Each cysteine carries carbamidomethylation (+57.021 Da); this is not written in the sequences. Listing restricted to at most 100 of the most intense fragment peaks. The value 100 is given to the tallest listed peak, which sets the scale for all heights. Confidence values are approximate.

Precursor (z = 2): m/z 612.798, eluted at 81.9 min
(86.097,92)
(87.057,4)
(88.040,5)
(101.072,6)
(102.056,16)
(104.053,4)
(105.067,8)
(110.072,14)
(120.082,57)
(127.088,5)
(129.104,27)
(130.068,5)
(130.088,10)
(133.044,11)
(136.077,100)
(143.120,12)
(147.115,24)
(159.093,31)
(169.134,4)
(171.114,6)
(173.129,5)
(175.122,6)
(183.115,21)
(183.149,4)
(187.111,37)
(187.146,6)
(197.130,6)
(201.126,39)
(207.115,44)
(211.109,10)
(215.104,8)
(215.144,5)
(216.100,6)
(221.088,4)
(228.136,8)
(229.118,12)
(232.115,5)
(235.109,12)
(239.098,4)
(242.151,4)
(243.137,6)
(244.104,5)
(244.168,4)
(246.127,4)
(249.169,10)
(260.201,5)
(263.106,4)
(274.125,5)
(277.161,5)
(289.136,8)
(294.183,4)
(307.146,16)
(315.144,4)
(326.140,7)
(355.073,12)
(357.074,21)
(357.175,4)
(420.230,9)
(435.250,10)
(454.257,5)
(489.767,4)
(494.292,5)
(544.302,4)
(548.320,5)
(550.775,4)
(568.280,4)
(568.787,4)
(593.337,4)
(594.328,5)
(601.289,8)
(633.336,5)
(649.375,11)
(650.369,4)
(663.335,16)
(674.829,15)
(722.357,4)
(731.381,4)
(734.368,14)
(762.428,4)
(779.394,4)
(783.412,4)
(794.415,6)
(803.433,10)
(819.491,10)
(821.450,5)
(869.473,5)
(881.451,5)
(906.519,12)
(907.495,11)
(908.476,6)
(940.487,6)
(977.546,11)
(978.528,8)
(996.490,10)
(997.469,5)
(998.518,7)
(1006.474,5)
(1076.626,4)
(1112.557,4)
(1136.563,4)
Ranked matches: {"EVDFAGWLCK": "95%"}
Modifications: only the fixed ones
Intensity explained: 37%
Backbone bonds with an ion: 7 of 9
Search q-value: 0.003
Taxon: Homo sapiens
Precursor neutral mass: 1223.581 Da
Specificity: one end was not made by the enzyme
Order not shown by the fragments: E1-V2, G6-W7
Ion assignments: 147.12 [y1] | 307.15 [y2] | 420.23 [y3] | 663.34 [y5] | 734.37 [y6] | 881.45 [y7] | 229.12 [b2] | 129.10 [y1-H2O] | 130.09 [y1-NH3] | 289.14 [y2-H2O] | 211.11 [b2-H2O] | 326.14 [b3-H2O] | 102.06 [a1] | 201.13 [a2] | 86.10 [Imm-L/I] | 88.04 [Imm-D] | 120.08 [Imm-F] | 133.04 [Imm-C(cam)] | 159.09 [Imm-W]

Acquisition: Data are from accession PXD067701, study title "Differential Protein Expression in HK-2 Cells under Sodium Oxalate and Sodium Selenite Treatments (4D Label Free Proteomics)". The sample derives from Homo sapiens. Digestion of the proteins employed trypsin. Fragmentation was carried out by HCD, with Q Exactive as the instrument.